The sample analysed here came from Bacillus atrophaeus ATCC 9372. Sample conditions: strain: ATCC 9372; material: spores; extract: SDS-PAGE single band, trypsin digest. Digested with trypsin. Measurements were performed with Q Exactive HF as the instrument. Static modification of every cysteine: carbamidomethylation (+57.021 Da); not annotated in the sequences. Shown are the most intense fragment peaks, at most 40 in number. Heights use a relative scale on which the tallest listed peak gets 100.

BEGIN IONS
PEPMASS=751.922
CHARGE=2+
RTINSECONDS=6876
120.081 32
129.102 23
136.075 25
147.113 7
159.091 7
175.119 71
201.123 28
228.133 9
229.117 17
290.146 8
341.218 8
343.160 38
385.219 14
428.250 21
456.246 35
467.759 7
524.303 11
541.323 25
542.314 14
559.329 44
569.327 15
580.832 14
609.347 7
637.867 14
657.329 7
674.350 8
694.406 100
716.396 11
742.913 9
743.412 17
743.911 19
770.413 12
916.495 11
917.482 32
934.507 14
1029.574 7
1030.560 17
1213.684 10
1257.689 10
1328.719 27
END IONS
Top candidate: DLGGLIFIDLRDR (prob. 99%)
PTMs: none
Monoisotopic mass: 1501.8253 Da
Intensity explained: 91%
Bond coverage: 11 of 12
Protein: Aspartate--tRNA(Asp/Asn) ligase (aspS, A0ABM5LZS3)
Residues: 31-43
Protein's organism: Bacillus atrophaeus
Neutral mass: 1501.829 Da
Residues whose order the peaks leave open: L10-R11
Assigned peaks: 120.081 -> imm. F; 175.119 -> y(1); 201.123 -> a(2); 228.133 -> int LGG; 229.117 -> b(2); 290.146 -> y(2); 341.218 -> int LGGL; 343.160 -> b(4); 385.219 -> y(6)-H2O++; 428.250 -> a(5); 456.246 -> b(5); 467.759 -> y(7)++; 524.303 -> y(8)++; 541.323 -> y(4)-H2O; 559.329 -> y(4); 569.327 -> b(6); 580.832 -> y(9)++; 609.347 -> y(10)++; 637.867 -> y(11)++; 657.329 -> y(5)-NH3; 674.350 -> y(5); 694.406 -> y(12)++; 716.396 -> b(7); 742.913 -> prec-H2O++; 743.412 -> prec-NH3++; 743.911 -> prec-NH3++ iso1; 770.413 -> y(6)-NH3; 916.495 -> y(7)-H2O; 917.482 -> y(7)-NH3; 934.507 -> y(7); 1029.574 -> y(8)-H2O; 1030.560 -> y(8)-NH3; 1213.684 -> b(11); 1257.689 -> y(11)-NH3; 1328.719 -> b(12)